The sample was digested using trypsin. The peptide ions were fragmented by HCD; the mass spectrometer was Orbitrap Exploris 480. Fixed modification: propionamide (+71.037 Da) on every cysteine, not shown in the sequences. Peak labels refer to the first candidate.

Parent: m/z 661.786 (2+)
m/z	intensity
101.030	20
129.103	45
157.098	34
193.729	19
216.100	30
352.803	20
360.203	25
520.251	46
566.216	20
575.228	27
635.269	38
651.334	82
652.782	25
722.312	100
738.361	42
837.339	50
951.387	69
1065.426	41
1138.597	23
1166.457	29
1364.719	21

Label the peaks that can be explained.
520.251 y5 | 722.312 y7 | 837.339 y8 | 951.387 y9 | 1065.426 y10 | 157.098 b2 | 575.228 y11-NH3++ | 129.103 a2 | 652.782 p-H2O++ | 216.100 int. TN

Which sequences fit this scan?
GVTNNDSDGNSSR (firm)

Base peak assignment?
You are looking at y7 at m/z 722.312, which corresponds to the last 7 residues (SDGNSSR), charge 1+.

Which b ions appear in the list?
b2.